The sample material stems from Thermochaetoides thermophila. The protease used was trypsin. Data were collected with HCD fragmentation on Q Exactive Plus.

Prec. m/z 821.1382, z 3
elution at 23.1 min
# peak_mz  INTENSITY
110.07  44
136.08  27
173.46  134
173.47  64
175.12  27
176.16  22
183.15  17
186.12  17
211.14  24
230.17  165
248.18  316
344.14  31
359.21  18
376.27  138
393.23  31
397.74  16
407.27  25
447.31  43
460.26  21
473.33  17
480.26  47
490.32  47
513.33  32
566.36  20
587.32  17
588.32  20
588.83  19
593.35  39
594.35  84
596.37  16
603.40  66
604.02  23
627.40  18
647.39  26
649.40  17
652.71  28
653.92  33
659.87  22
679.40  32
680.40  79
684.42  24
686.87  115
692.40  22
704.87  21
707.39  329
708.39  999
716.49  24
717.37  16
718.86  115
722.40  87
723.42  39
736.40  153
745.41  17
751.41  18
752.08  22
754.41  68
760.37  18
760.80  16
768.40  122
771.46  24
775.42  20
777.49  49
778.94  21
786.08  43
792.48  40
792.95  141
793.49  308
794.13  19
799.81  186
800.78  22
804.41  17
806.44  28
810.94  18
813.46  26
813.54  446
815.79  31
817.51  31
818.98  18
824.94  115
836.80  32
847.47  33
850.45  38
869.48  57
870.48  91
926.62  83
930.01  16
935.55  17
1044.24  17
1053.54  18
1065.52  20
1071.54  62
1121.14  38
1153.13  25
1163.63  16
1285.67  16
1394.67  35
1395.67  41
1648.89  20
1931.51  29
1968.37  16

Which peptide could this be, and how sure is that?
[+229.1629]-ETK[+229.1629]PTC[+57.0215]M[+15.9949]NVLPLINK[+229.1629]
Conf.: 0.99
Other possibilities: none

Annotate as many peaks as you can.
230.17 → whole tag
359.21 → b1
376.27 → y1
407.27 → y5++
460.26 → b2
490.32 → y2
588.32 → b6++
603.40 → y3
716.49 → y4
718.86 → b8++
768.40 → b9++
799.81 → precursor-CH4SO+++
813.54 → y5
817.51 → b3
824.94 → b10++
926.62 → y6
930.01 → b12++
1648.89 → b10

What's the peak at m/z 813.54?
You are looking at y5 at m/z 813.54, which corresponds to the last 5 residues (PLINK), charge 1+.